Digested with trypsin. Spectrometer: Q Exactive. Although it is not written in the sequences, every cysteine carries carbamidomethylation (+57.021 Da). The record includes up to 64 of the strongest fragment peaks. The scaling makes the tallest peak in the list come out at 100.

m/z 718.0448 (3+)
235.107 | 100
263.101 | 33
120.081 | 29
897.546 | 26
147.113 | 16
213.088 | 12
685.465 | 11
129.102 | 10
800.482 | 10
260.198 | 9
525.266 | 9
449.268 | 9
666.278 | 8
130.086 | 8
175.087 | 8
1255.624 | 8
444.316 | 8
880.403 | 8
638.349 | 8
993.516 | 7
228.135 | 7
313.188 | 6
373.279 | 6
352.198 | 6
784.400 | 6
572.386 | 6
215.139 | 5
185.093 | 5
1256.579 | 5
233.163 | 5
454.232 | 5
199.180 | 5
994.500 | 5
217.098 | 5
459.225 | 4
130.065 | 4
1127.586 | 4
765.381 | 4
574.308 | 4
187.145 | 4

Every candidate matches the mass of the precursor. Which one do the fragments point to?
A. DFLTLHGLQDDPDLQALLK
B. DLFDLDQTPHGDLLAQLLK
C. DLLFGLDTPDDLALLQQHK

A.

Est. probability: 0.99
Peak identities: 120.081 (imm(F)), 129.102 (y(1)-H2O), 130.086 (y(1)-NH3), 147.113 (y(1)), 185.093 (int DP-CO), 187.145 (y(3)++), 213.088 (int DP), 215.139 (int LT), 235.107 (a(2)), 260.198 (y(2)), 263.101 (b(2)), 313.188 (int LQA), 352.198 (int TLH), 373.279 (y(3)), 444.316 (y(4)), 449.268 (y(8)++), 454.232 (int PDLQ), 459.225 (b(4)-H2O), 525.266 (int PDLQA), 572.386 (y(5)), 638.349 (int PDLQAL), 685.465 (y(6)), 784.400 (b(7)), 800.482 (y(7)), 897.546 (y(8)), 994.500 (b(18)-H2O++), 1127.586 (y(10))